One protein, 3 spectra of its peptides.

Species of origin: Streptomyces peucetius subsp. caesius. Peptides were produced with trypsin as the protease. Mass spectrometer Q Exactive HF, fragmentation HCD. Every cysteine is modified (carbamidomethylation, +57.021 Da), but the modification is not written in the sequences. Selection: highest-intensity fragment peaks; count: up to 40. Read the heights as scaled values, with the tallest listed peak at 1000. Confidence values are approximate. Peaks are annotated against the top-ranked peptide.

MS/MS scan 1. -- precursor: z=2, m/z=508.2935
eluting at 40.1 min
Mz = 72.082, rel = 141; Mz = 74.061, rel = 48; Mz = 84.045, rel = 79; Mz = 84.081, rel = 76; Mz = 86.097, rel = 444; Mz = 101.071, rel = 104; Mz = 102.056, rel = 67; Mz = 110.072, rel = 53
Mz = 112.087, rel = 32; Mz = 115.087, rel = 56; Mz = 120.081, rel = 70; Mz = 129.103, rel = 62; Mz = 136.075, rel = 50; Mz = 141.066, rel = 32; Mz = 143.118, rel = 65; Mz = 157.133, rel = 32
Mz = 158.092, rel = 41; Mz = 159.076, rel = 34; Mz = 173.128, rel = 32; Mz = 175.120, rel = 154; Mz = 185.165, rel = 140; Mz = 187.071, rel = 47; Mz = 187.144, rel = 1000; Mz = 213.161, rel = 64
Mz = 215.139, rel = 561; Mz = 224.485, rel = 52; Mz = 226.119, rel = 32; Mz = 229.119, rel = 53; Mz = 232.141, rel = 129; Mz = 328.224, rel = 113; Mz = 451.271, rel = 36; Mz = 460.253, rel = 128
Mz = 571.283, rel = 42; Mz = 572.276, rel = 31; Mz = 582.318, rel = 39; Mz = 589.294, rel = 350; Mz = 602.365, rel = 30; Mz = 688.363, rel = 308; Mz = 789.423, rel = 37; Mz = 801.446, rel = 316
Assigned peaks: 175.12: y1, 232.14: y2, 460.25: y4, 589.29: y5, 688.36: y6, 801.45: y7, 215.14: b2, 328.22: b3, 158.09: y1-NH3, 571.28: y5-H2O, 74.06: a1, 187.14: a2, 159.08: EG-CO internal, 185.17: LV-CO internal, 187.07: EG internal, 213.16: LV internal, 229.12: VE internal, 72.08: imm(V), 84.05: imm(E-H2O), 86.10: imm(L/I), 102.06: imm(E), 112.09: imm(R-NH3)
Top candidate: TLLVEVEGR
Chance of being right: 99%

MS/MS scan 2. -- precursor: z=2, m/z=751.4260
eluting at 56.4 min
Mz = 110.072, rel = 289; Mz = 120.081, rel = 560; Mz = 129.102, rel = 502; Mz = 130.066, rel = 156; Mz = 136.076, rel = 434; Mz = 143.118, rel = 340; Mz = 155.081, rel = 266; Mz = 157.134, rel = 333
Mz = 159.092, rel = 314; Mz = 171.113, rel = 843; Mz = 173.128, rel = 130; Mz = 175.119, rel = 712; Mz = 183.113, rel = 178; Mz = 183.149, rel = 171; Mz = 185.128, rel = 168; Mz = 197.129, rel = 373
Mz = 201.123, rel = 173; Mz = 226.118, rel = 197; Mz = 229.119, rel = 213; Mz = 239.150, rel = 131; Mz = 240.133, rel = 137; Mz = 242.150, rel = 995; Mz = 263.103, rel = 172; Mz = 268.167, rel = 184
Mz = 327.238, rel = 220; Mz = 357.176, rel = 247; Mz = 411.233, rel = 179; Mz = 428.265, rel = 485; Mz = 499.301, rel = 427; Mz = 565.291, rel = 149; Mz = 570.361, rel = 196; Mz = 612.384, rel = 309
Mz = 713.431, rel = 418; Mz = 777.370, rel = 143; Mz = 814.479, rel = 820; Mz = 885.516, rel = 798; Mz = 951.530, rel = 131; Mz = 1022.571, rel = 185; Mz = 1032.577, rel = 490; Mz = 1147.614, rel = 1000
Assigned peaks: 175.12: y1, 428.27: y4, 499.30: y5, 612.38: y6, 713.43: y7, 814.48: y8, 885.52: y9, 1032.58: y10, 1147.61: y11, 171.11: b2, 242.15: b3, 411.23: y4-NH3, 143.12: a2, 155.08: PG internal, 157.13: AI-CO internal, 185.13: AI internal, 201.12: ID-CO internal, 226.12: APG internal, 229.12: ID internal, 263.10: DF internal, 357.18: GAID internal, 120.08: imm(F)
Top candidate: IGAIDFATTIAPGVR
Chance of being right: 99%

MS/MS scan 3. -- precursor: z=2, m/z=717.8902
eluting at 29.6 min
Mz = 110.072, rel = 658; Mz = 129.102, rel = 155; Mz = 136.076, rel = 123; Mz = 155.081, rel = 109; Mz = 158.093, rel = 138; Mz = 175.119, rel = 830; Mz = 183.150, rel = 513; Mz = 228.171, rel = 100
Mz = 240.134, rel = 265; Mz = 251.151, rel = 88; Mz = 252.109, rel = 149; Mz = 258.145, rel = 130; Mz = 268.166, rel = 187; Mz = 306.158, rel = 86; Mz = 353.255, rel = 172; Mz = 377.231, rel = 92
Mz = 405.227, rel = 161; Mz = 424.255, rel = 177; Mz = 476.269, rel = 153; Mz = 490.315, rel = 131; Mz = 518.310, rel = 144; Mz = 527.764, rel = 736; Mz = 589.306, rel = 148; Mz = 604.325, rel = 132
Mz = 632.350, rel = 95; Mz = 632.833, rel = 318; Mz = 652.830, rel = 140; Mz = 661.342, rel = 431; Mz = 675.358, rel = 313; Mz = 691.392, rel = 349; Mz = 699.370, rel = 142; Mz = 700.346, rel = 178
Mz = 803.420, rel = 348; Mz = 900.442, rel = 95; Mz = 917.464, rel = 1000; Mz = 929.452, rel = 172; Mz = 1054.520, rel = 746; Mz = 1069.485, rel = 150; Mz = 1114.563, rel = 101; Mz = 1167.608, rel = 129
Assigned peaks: 175.12: y1, 306.16: y2, 405.23: y3, 476.27: y4, 604.33: y5, 675.36: y6, 803.42: y7, 917.46: y8, 1054.52: y9, 527.76: y9²⁺, 1167.61: y10, 632.83: y11²⁺, 661.34: y12²⁺, 268.17: b3, 518.31: b5, 632.35: b6, 158.09: y1-NH3, 900.44: y8-NH3, 652.83: y12-NH3²⁺, 490.32: a5, 155.08: GP internal, 251.15: IH internal, 252.11: HN internal, 110.07: imm(H)
Top candidate: IGPIHNQAQAVMR
Chance of being right: 99%

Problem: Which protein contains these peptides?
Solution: AAA family ATPase (OGH68_20025, A0ABY6I9A1).

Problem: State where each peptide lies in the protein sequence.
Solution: TLLVEVEGR (33-41), IGAIDFATTIAPGVR (100-114), IGPIHNQAQAVMR (166-178).

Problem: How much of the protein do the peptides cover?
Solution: 12% of the protein: 37 of 320 residues.